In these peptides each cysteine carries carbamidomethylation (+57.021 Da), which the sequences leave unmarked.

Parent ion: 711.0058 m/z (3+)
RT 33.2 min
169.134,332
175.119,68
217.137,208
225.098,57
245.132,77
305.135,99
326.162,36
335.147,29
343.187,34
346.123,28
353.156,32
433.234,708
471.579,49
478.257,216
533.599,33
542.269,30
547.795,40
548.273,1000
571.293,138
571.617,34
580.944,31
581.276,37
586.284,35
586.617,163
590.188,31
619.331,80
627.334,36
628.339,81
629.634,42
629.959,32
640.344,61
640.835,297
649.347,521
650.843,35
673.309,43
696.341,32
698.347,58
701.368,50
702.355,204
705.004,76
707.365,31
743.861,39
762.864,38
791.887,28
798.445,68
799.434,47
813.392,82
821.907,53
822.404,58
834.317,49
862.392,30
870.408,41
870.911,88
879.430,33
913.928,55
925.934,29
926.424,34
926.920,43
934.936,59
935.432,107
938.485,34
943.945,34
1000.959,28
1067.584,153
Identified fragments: y5 at 548.27, y11++ at 649.35, y11-NH3++ at 640.84, y9++ at 478.26, a2 at 217.14, y7 at 702.36, y15+++ at 586.62, b16++ at 935.43, y15-NH3++ at 870.91, y14-NH3++ at 813.39, b2 at 245.13, prec-H2O+++ at 705.00, y1 at 175.12, y11-H2O++ at 640.34, y16-H2O++ at 934.94, y12-NH3++ at 698.35, y14++ iso1 at 822.40, y14++ at 821.91, b7 at 834.32, b16-NH3++ at 926.92, y17+++ at 673.31, y16+++ at 629.63, y15-H2O++ at 870.41, y10-NH3++ at 547.80, y13-NH3++ at 762.86, y9-NH3 at 938.49, b16-H2O++ at 926.42, y16++ at 943.95, int(WR) at 343.19, b15-H2O++ at 862.39, int(EN[+0.9840]T) at 346.12
Top candidate: LMEN[+0.9840]TEDWRPRPGTGQSR
Conf.: 98%
Also possible: none
Modifications: deamidation on N4; Chemical formula: C88H139N29O31S; Calculated monoisotopic mass: 2129.9913 Da; Precursor error: +2.0 ppm; Protein match: PDZ and LIM domain protein 7 (PDLIM7, Q9NR12)

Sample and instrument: Source organism: Homo sapiens. Cleaved with trypsin. Dissociation method: HCD.